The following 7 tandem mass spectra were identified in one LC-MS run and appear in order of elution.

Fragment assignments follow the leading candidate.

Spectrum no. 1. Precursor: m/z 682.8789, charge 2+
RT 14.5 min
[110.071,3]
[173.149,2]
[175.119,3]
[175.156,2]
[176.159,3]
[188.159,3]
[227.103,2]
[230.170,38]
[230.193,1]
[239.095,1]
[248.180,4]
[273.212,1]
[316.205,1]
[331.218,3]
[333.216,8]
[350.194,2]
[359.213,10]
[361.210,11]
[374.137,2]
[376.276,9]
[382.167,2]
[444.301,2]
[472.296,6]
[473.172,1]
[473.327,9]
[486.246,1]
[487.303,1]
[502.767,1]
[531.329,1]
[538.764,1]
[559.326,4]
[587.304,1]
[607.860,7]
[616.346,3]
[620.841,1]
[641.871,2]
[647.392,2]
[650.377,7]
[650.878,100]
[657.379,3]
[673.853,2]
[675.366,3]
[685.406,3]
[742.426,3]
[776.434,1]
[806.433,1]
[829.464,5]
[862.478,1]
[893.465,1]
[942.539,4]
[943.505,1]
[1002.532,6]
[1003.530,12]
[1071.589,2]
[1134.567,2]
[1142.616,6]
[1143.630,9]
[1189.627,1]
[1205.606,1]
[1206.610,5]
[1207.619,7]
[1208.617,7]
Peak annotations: 376.276 is y1 | 806.433 is y5 | 893.465 is y6 | 359.213 is b1 | 472.296 is b2 | 559.326 is b3 | 616.346 is b4 | 487.303 is y2-18 | 685.406 is y4-64 | 742.426 is y5-64 | 829.464 is y6-64 | 331.218 is a1 | 444.301 is a2 | 531.329 is a3 | 650.878 is precursor-64^2 | 230.170 is intact tag
Rank 1: [+229.1629]-ELSGPM[+15.9949]EK[+229.1629]
Conf.: good
Chemical formula: C53[13C]8H103N11[15N]2O19S
Species: Gallus gallus
Order not fixed by the main ion series: P5-E7

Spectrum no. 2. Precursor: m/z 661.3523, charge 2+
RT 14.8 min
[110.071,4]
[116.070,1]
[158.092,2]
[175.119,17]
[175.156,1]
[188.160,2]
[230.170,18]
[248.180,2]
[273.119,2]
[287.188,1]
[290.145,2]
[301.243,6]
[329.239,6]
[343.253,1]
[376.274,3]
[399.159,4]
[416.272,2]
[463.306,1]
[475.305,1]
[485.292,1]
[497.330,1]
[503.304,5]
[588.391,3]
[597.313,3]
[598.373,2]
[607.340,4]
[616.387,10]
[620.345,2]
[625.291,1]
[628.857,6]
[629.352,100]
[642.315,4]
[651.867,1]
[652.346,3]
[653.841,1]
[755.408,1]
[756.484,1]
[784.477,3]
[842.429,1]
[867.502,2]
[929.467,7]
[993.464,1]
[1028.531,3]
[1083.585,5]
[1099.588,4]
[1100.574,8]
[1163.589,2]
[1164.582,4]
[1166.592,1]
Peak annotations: 175.119 is y1 | 290.145 is y2 | 993.464 is y9 | 329.239 is b1 | 416.272 is b2 | 503.304 is b3 | 616.387 is b4 | 784.477 is b6 | 158.092 is y1-17 | 273.119 is y2-17 | 755.408 is y7-64 | 929.467 is y9-64 | 485.292 is b3-18 | 598.373 is b4-18 | 1083.585 is b9-64 | 301.243 is a1 | 475.305 is a3 | 588.391 is a4 | 756.484 is a6 | 629.352 is precursor-64^2 | 652.346 is precursor-18^2 | 230.170 is intact tag
Rank 1: [+229.1629]-VSSLPAM[+15.9949]TDR
Conf.: firm
Chemical formula: C52[13C]4H97N14[15N]O19S
Species: Gallus gallus
Order not fixed by the main ion series: P5-A6, M7-T8

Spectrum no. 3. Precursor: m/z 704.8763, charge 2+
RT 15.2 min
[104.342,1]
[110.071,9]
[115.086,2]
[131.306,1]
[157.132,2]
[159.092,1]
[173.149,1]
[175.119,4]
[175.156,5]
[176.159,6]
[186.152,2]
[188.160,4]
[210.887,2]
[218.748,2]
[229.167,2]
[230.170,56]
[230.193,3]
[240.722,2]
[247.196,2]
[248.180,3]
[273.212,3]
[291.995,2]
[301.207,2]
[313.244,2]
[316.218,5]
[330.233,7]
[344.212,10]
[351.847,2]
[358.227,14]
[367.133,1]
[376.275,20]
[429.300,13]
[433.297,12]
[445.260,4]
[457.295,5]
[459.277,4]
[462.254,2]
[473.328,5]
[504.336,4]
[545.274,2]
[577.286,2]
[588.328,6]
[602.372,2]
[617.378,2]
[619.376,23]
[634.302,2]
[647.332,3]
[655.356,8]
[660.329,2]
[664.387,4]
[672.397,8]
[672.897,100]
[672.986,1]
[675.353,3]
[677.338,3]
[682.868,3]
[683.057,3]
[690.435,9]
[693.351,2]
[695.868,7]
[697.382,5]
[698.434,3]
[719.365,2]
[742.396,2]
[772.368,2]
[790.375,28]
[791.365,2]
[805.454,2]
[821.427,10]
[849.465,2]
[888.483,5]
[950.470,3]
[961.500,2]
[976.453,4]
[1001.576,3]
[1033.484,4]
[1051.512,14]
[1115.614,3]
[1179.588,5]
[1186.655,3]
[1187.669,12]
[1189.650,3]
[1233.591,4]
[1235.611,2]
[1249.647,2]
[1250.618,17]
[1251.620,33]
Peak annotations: 376.275 is y1 | 433.297 is y2 | 619.376 is y3 | 821.427 is y5 | 950.470 is y6 | 1051.512 is y7 | 358.227 is b1 | 459.277 is b2 | 588.328 is b3 | 675.353 is b4 | 790.375 is b5 | 976.453 is b6 | 1033.484 is b7 | 772.368 is b5-18 | 330.233 is a1 | 695.868 is precursor-18^2 | 159.092 is imm(W) | 230.170 is intact tag
Rank 1: [+229.1629]-QTESDWGK[+229.1629]
Conf.: firm
Chemical formula: C56[13C]8H99N13[15N]2O20
Species: Gallus gallus
Order not fixed by the main ion series: none

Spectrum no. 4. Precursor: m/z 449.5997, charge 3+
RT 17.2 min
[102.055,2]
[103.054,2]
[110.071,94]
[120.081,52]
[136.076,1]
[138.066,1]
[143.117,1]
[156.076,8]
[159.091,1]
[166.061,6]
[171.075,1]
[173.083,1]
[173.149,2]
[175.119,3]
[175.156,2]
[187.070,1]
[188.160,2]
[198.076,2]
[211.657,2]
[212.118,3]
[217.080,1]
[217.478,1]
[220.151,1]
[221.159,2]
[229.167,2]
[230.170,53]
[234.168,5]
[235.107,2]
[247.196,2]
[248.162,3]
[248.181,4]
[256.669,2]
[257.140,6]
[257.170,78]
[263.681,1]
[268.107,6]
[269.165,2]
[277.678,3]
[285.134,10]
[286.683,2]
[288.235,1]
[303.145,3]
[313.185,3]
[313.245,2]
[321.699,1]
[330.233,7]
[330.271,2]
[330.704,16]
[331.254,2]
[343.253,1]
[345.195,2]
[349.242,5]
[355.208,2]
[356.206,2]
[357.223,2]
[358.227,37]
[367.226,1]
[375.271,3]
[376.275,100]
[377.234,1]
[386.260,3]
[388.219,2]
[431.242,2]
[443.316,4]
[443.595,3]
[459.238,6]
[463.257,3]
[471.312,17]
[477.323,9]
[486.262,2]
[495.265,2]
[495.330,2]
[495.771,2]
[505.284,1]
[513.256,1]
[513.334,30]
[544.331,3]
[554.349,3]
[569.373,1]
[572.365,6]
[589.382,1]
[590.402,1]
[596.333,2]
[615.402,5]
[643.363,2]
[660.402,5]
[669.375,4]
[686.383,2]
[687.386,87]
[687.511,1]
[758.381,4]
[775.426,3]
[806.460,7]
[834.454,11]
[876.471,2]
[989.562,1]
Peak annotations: 376.275 is y1 | 513.334 is y2 | 257.170 is y2^2 | 660.402 is y3 | 330.704 is y3^2 | 775.426 is y4 | 388.219 is y4^2 | 876.471 is y5 | 989.562 is y6 | 358.227 is b1 | 471.312 is b2 | 572.365 is b3 | 687.386 is b4 | 834.454 is b5 | 486.262 is b6^2 | 554.349 is b3-18 | 669.375 is b4-18 | 330.233 is a1 | 443.316 is a2 | 806.460 is a5 | 443.595 is precursor-18^3 | 217.080 is int. TD | 257.140 is int. FH-28 | 285.134 is int. FH | 110.071 is imm(H) | 120.081 is imm(F) | 230.170 is intact tag
Rank 1: [+229.1629]-QLTDFHK[+229.1629]
Conf.: firm
Chemical formula: C56[13C]8H101N13[15N]2O16
Species: Gallus gallus
Order not fixed by the main ion series: none

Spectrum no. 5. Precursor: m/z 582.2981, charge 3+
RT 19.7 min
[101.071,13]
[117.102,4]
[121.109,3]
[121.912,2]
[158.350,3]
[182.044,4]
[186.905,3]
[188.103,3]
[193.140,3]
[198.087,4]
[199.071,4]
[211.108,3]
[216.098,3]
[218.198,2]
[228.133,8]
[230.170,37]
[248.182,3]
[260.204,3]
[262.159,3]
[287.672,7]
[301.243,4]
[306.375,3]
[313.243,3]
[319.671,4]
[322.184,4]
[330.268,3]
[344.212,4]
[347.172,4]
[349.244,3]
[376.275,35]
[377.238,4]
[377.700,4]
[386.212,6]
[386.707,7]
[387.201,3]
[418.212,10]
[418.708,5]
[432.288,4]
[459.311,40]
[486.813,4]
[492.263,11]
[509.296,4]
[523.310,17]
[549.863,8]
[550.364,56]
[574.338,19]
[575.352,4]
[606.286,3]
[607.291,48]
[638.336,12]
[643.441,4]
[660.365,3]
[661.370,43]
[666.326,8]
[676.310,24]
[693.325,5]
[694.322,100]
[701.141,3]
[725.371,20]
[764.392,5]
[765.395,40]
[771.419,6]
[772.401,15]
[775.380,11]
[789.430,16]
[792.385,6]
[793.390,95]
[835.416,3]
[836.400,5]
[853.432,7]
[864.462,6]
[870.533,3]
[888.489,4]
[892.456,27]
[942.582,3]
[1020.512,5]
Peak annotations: 376.275 is y1 | 523.310 is y2 | 262.159 is y2^2 | 638.336 is y3 | 319.671 is y3^2 | 725.371 is y4 | 853.432 is y5 | 377.238 is b1 | 492.263 is b2 | 607.291 is b3 | 694.322 is b4 | 793.390 is b5 | 892.456 is b6 | 1020.512 is b7 | 459.311 is y2-64 | 574.338 is y3-64 | 287.672 is y3-64^2 | 661.370 is y4-64 | 789.430 is y5-64 | 835.416 is y5-18 | 836.400 is y5-17 | 418.212 is y5-18^2 | 418.708 is y5-17^2 | 676.310 is b4-18 | 775.380 is b5-18 | 349.244 is a1 | 666.326 is a4 | 765.395 is a5 | 864.462 is a6 | 188.103 is int. QS-28 | 198.087 is int. QS-18 | 216.098 is int. QS | 228.133 is int. VQ | 101.071 is imm(Q) | 230.170 is intact tag
Rank 1: [+229.1629]-FDDSVVQSDM[+15.9949]K[+229.1629]
Conf.: firm
Chemical formula: C69[13C]8H123N15[15N]2O26S
Species: Gallus gallus
Order not fixed by the main ion series: none

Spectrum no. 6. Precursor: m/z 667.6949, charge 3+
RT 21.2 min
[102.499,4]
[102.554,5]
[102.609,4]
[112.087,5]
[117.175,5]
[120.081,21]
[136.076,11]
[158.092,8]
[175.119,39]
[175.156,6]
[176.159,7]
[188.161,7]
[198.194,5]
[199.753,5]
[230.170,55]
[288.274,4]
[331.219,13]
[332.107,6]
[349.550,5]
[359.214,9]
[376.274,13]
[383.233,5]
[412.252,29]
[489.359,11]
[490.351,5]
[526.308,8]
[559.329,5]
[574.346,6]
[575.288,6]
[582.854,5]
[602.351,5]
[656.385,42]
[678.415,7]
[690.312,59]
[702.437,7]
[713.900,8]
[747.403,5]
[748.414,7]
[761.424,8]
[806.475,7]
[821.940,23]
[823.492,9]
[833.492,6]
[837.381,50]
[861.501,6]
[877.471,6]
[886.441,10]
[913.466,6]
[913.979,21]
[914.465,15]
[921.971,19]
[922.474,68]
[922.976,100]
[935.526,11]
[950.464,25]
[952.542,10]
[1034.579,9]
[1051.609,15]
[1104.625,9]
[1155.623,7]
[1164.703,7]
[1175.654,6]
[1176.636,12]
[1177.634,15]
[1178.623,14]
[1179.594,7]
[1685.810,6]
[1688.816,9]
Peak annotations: 175.119 is y1 | 823.492 is y4 | 412.252 is y4^2 | 952.542 is y5 | 1051.609 is y6 | 526.308 is y6^2 | 1164.703 is y7 | 582.854 is y7^2 | 656.385 is y8^2 | 713.900 is y9^2 | 821.940 is y11^2 | 359.214 is b1 | 575.288 is b3 | 690.312 is b4 | 837.381 is b5 | 950.464 is b6 | 913.979 is b11^2 | 158.092 is y1-17 | 678.415 is y3-17 | 806.475 is y4-17 | 935.526 is y5-17 | 1034.579 is y6-17 | 574.346 is y7-17^2 | 331.219 is a1 | 922.474 is a6 | 332.107 is int. SED | 112.087 is imm(R-17) | 120.081 is imm(F) | 136.076 is imm(Y) | 230.170 is intact tag
Rank 1: [+229.1629]-ESEDFIVEQYK[+229.1629]R
Conf.: firm
Chemical formula: C84[13C]8H143N19[15N]2O28
Order not fixed by the main ion series: S2-E3, Q9-K11

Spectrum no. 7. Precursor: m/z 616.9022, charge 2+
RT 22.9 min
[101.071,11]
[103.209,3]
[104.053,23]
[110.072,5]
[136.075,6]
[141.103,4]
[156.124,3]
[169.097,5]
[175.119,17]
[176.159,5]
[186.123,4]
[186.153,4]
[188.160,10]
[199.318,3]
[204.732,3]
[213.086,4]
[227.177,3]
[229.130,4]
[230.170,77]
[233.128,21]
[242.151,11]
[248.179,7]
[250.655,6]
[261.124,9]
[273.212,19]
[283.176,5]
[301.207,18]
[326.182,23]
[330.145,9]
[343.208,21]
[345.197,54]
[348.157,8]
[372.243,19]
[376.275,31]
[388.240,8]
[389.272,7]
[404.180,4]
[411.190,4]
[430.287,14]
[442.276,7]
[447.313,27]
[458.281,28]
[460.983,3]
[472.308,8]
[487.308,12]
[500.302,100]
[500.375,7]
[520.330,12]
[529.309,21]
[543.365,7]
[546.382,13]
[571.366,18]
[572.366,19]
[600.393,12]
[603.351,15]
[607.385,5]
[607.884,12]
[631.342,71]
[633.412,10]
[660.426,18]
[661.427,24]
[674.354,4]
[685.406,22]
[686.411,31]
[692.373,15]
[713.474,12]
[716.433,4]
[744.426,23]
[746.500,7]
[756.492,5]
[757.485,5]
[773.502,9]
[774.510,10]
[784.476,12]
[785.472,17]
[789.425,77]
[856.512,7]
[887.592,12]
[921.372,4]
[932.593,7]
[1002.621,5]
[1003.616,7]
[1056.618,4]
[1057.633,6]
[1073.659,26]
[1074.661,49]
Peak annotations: 376.275 is y1 | 520.330 is y3 | 633.412 is y4 | 746.500 is y5 | 932.593 is y7 | 301.207 is b1 | 388.240 is b2 | 487.308 is b3 | 600.393 is b4 | 713.474 is b5 | 273.212 is a1 | 230.170 is intact tag
Rank 1: [+229.1629]-ASVLLGSK[+229.1629]
Conf.: good
Chemical formula: C50[13C]8H103N11[15N]2O15
Order not fixed by the main ion series: G6-S7

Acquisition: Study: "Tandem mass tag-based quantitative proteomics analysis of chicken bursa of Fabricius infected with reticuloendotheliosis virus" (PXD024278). Species: Gallus gallus. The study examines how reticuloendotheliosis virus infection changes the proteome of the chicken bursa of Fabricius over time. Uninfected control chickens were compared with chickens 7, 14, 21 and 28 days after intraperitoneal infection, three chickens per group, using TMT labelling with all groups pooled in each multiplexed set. Experimental condition: strain: specific-pathogen-free chicken; material: bursa of Fabricius; fraction: 5. Proteins were subjected to digestion with trypsin. Note that the data were acquired on Q Exactive Plus with HCD fragmentation.